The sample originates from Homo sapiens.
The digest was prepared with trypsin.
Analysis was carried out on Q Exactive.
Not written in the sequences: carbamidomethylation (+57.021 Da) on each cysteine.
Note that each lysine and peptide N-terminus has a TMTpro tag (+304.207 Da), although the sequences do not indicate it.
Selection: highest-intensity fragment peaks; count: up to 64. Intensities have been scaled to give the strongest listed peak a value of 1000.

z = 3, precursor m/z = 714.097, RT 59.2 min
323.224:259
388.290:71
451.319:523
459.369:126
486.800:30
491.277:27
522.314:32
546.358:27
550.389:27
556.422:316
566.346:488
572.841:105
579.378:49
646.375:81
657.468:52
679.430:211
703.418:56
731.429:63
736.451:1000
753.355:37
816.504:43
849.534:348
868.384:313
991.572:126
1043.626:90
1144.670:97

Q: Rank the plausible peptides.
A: RQNIGVATFIGLDK, firm

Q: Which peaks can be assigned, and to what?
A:
451.319: y1 +K
566.346: y2 +D
679.430: y3 +L
736.451: y4 +G
849.534: y5 +I
703.418: b3 +RQN
816.504: b4 +I
486.800: b6++ +GV
1043.626: b7 +A
522.314: b7++
1144.670: b8 +T
572.841: b8++
646.375: b9++ +F
731.429: b11++ +IG

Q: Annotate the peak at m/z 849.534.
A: The ion observed at m/z 849.534 is y5. It represents the last 5 residues (IGLDK), charge 1+.

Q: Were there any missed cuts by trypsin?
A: The count is 1, after R1.